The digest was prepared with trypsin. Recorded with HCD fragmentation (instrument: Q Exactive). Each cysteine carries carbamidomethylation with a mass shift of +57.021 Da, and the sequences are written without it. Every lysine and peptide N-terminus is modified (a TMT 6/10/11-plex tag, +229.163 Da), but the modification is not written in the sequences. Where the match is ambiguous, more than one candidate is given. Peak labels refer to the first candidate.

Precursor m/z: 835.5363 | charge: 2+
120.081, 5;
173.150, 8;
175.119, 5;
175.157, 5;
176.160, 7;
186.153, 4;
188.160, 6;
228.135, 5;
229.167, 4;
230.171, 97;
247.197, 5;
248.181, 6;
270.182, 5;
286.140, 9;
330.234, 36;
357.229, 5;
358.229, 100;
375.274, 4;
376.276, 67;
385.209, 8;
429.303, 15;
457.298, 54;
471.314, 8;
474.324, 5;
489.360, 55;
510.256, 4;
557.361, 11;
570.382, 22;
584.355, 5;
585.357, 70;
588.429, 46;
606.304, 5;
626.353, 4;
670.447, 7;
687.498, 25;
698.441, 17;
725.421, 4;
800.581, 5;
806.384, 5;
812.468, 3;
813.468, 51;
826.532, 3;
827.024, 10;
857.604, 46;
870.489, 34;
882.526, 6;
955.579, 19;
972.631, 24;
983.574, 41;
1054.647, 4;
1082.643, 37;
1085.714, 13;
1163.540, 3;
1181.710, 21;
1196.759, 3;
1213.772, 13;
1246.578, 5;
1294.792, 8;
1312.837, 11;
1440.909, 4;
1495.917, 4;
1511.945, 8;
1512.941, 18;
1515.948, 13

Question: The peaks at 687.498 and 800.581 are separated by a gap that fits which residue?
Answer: The separation is 113.083, consistent with leucine or isoleucine (L/I) at residue mass 113.084.

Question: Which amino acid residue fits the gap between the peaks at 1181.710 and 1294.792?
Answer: Observed difference: 113.082. Matching residue: leucine or isoleucine (L/I). Residue mass: 113.084.

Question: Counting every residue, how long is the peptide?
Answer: It contains 11 residues.

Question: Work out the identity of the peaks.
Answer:
358.23 → b1
230.17 → whole tag
585.36 → b3
376.28 → y1
489.36 → y2
457.30 → b2
813.47 → b5
857.60 → y6
588.43 → y3
983.57 → b7
1082.64 → b8
330.23 → a1
870.49 → b6
687.50 → y4
972.63 → y7
1181.71 → b9
955.58 → a7
698.44 → b4
429.30 → y6^2
1085.71 → y8
1213.77 → y9
1312.84 → y10
557.36 → a3
827.02 → parent-NH3^2
286.14 → int IDG
385.21 → int DGLV
1294.79 → b10
670.45 → a4
800.58 → y5
270.18 → int GLV
228.14 → int VQ
1054.65 → a8
826.53 → parent-H2O^2

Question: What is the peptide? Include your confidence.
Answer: QVQIDGLVVLK
P(correct): 99%

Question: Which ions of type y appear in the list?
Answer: y1, y2, y3, y4, y5, y6, y7, y8, y9 and y10.